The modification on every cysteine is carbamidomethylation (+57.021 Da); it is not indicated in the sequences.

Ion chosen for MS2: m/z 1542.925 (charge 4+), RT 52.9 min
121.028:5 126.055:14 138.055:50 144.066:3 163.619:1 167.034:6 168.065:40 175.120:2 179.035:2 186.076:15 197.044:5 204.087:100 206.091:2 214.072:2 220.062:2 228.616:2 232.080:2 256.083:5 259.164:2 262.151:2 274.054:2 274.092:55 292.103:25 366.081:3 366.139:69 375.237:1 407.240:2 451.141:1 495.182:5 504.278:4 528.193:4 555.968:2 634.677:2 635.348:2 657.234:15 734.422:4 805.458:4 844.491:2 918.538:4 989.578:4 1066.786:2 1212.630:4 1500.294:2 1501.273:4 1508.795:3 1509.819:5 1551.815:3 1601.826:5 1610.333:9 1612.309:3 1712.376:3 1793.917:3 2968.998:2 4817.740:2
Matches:
* VVHAVEVALATFNAESN(HexNAc5Hex6NeuAc4)GSYLQLVEISR (0.90)
Formula: C254H407N45O130 | Calculated mass: 6167.6620 Da | Bond coverage: 12 of 27 | Protein: Alpha-2-HS-glycoprotein (AHSG, P12763) | Location: 160-187 | Taxon: Bos taurus | Observed mass: 6167.671 Da | Residues whose order the peaks leave open: V1-A4, V5-E6, T11-E15, S16-L21, Q22-V24
Peak identities:
138.055 ox HexNAc fragment
144.066 ox HexNAc fragment
168.065 ox HexNAc-2H2O
175.120 y1
186.076 ox HexNAc-H2O
204.087 ox HexNAc
262.151 y2
274.092 ox NeuAc-H2O
292.103 ox NeuAc
366.139 ox HexHexNAc
375.237 y3
407.240 b4
504.278 y4
528.193 ox Hex2HexNAc
635.348 b6
657.234 ox HexHexNAcNeuAc
734.422 b7
805.458 b8
844.491 y7
918.538 b9
989.578 b10
1508.795 Y0^2
1551.815 b15
1610.333 Y1^2

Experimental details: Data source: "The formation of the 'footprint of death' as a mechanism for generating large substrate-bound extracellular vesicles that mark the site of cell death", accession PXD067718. Sampled organism(s): Homo sapiens. Sample conditions: strain: A431; treatment: BH3-mimetic cocktail (ABT-737 plus S63845); dose: 2.5 µM ABT-737, 0.5 µM S63845. Enzyme used for proteolysis: trypsin. Which instrument and fragmentation? Orbitrap Eclipse and HCD.